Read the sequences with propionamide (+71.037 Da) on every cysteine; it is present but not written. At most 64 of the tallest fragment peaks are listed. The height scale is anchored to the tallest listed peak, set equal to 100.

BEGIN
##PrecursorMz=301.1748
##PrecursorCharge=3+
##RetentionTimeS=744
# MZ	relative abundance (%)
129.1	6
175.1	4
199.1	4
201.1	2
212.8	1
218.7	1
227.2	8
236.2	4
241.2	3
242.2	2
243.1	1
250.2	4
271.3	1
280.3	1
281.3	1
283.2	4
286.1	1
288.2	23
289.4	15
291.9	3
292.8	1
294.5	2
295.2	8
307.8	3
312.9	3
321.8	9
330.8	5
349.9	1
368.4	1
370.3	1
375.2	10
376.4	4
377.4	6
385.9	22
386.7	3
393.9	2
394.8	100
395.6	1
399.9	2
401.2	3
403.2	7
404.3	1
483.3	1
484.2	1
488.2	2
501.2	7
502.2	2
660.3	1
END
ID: LKQEDLR
Estimated confidence: confident
Competing matches: none
Modified residues: none
Monoisotopic mass: 900.5029 Da
Error: -0.3 ppm
Matched intensity: 62%
Backbone bonds with an ion: 5 of 6
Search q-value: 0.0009
Neutral mass: 900.503 Da
Order not fixed by the main ion series: Q3-E4
Assigned peaks: 394.8 is y6^2; 288.2 is y2; 385.9 is y6-H2O^2; 321.8 is y5-H2O^2; 295.2 is p-H2O^3; 403.2 is y3; 330.8 is y5^2; 250.2 is b4^2; 175.1 is y1; 307.8 is b5^2; 404.3 is y3 isotope

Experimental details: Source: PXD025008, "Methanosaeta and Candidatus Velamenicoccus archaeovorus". The sample: run type: fraction series; organism: Methanosaeta and Candidatus Velamenicoccus archaeovorus (enrichment culture); material: cells; medium: methanogenic medium with limonene as carbon source; fraction: gel slice 10. The digest was prepared with trypsin. Precursors were fragmented using CID; instrument: LTQ Orbitrap Velos. Expect fragment mass errors of up to 0.5 m/z.